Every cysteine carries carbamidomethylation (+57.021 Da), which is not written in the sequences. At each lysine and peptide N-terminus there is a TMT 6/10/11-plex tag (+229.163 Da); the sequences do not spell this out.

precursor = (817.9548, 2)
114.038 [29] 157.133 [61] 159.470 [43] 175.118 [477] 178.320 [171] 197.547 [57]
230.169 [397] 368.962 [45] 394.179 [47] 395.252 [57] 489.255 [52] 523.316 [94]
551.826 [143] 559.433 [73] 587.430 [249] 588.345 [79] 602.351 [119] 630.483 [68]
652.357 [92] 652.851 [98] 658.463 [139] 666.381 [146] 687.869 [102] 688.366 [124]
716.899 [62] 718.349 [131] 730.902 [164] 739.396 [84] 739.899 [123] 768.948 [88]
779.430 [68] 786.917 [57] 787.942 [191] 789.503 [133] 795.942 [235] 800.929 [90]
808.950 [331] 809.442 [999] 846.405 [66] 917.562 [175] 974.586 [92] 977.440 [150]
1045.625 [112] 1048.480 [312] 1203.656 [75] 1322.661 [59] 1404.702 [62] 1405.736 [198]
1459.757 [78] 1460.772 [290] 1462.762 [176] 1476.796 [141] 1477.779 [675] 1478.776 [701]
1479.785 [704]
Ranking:
* KAMQGAGTQER - almost certain, 99%
PTMs: only the fixed ones
Elemental formula: C62[13C]8H121N19[15N]2O21S
Monoisotopic mass: 1633.8976 Da
Error: -1.5 ppm
Explained intensity: 49%
Bonds covered: 10 of 10
Taxon: Homo sapiens
Observed mass: 1633.895 Da
Peak labels: 175.118 = y1, 718.349 = y7, 846.405 = y8, 977.440 = y9, 1048.480 = y10, 587.430 = b1, 658.463 = b2, 789.503 = b3, 917.562 = b4, 974.586 = b5, 1045.625 = b6, 523.316 = b6^2, 551.826 = b7^2, 602.351 = b8^2, 666.381 = b9^2, 1460.772 = b10, 730.902 = b10^2, 559.433 = a1, 808.950 = precursor-H2O^2, 809.442 = precursor-NH3^2, 230.169 = tag ion

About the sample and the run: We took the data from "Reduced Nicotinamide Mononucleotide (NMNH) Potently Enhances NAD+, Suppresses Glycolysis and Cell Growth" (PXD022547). Taxonomy: Homo sapiens. Experimental condition: material: cultured cells. The digest was prepared with trypsin. Setup: Orbitrap Fusion Lumos, HCD.